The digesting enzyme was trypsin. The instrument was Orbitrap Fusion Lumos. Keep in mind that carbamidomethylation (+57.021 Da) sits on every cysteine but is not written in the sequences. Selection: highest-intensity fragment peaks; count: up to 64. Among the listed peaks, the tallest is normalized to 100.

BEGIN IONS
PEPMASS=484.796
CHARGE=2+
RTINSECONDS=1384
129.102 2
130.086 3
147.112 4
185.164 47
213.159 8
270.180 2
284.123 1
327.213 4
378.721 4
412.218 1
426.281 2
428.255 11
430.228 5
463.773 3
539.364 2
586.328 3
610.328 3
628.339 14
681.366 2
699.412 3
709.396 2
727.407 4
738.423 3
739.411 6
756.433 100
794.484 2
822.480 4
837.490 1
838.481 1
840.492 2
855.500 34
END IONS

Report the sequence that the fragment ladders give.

With a charge of 2+, the precursor at m/z 484.796 amounts to 967.577 Da as a neutral molecule.

From the C-terminus, the y series, with water plus one proton (19.018) as its origin:
y1 147.112: +128.094 = K
y? 430.228: +283.116 = possibly P + W
y? 586.328: +156.100 = R
y? 699.412: +113.084 = L/I
y? 756.433: +57.021 = G
y? 855.500: +99.067 = V
Going from the last y ion to the whole peptide (MH+): 113.08 = L/I

b ladder as read from the N-terminus, with a proton (1.007) as the base:
b2 213.159: +212.152 = possibly L/I + V
b3 270.180: +57.021 = G
b5 539.364: +269.184 = possibly L/I + R
b? 822.480: +283.116 = possibly P + W
Last b -> MH+ - H2O (whole peptide): 128.09 = K

What the steps support is LVGLR[283.116 Da]K; they leave the rest open. Mass does not tell L from I, so L stands for either.

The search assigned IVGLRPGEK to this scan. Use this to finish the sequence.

The gap of 283.116 is PGE, calculated 283.117.
Total: 967.581 Da calculated, 967.577 Da from the precursor.

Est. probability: 99%
Identified fragments: {"129.102": "y1-18", "130.086": "y1-17", "147.112": "y1", "185.164": "a2", "213.159": "b2", "270.180": "b3", "284.123": "int(PGE)", "327.213": "int(GLR)", "378.721": "y7^2", "412.218": "y4-18", "426.281": "int(VGLR)", "428.255": "y8^2", "430.228": "y4", "539.364": "b5", "586.328": "y5", "699.412": "y6", "738.423": "y7-18", "739.411": "y7-17", "756.433": "y7", "794.484": "a8", "822.480": "b8", "837.490": "y8-18", "838.481": "y8-17", "855.500": "y8"}